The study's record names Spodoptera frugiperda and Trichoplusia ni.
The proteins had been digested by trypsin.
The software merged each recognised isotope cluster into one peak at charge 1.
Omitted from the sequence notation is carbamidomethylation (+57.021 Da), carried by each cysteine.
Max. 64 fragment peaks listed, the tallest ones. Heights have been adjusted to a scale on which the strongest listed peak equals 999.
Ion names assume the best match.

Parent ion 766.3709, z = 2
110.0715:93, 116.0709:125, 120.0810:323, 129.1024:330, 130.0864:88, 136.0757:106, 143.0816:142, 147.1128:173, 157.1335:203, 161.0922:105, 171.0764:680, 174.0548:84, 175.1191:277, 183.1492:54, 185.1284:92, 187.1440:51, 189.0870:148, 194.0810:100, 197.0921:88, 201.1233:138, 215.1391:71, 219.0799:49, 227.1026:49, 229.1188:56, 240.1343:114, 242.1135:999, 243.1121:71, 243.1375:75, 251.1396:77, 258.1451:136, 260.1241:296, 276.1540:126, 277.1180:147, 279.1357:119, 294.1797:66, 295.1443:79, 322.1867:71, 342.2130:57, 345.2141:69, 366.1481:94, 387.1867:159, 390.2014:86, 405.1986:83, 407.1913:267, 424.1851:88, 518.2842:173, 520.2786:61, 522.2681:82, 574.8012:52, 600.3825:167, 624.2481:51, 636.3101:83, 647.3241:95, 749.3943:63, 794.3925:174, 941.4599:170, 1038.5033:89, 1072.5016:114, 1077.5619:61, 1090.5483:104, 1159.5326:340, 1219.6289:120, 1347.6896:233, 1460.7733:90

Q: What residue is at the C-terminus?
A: Lysine (K)

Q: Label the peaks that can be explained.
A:
mz,ion
147.1128,y1 +K
276.1540,y2 +E
405.1986,y3 +E
518.2842,y4 +L
647.3241,y5 +E
794.3925,y6 +F
941.4599,y7 +F
1072.5016,y8 +M
1159.5326,y9 +S
189.0870,b2 +ST
260.1241,b3 +A
129.1024,y1-H2O
130.0864,y1-NH3
258.1451,y2-H2O
387.1867,y3-H2O
171.0764,b2-H2O
242.1135,b3-H2O
161.0922,a2
157.1335,int. AI-CO
185.1284,int. AI
201.1233,int. IS
219.0799,int. SM
277.1180,int. FE
295.1443,int. FF
366.1481,int. SMF
390.2014,int. FEL
424.1851,int. FFE
120.0810,F immonium

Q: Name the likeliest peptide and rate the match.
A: STAISMFFELEEK
Estimated probability: 99%

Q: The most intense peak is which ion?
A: The signal at m/z 242.1135 corresponds to b3-H2O, namely the first 3 residues (STA), charge 1+ after loss of water.

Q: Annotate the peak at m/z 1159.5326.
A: The ion observed at m/z 1159.5326 is y9. It represents the last 9 residues (SMFFELEEK), charge 1+.

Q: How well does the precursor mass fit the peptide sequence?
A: m/z calculated: 766.3711. Resulting error: -0.2 ppm.